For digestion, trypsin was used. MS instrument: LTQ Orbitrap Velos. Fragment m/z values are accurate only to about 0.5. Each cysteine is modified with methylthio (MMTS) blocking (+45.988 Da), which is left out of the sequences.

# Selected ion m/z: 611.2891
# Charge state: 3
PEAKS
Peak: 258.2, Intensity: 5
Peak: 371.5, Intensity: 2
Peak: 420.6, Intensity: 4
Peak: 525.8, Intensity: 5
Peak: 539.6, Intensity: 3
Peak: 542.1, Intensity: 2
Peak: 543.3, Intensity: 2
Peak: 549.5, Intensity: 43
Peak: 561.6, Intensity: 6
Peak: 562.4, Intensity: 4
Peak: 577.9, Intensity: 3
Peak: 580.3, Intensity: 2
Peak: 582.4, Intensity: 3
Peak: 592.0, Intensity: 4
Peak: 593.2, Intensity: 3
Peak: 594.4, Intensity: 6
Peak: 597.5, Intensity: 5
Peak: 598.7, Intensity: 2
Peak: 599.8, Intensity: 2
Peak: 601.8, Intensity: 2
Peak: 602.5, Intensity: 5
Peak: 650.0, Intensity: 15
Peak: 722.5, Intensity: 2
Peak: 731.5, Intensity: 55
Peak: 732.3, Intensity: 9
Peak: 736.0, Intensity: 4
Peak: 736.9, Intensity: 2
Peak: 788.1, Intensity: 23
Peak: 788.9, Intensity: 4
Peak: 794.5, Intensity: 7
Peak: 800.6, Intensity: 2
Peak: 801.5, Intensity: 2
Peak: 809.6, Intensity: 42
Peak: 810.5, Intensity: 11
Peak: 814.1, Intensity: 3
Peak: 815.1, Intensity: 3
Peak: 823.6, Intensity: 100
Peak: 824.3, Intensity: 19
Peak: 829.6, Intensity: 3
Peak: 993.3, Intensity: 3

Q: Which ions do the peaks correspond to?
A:
| m/z | ion |
|---|---|
| 580.3 | y(4) |
| 650.0 | y(10)(2+) |
| 731.5 | y(11)(2+) |
| 788.1 | y(12)(2+) |
| 823.6 | y(13)(2+) |
| 549.5 | y(13)(3+) |
| 258.2 | b(3) |
| 561.6 | b(10)(2+) |
| 829.6 | b(14)(2+) |

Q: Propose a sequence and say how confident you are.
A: SVAIYSEQDKMHMHR, probability 99%

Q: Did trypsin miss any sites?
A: missed=1; after K10.

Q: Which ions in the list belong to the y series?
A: y4, y10, y11, y12 and y13.

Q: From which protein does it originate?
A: Pyruvate carboxylase (BEMITA_LOCUS11534, A0A7S5HG27), residues 63 to 77.

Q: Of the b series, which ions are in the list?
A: b3, b10 and b14.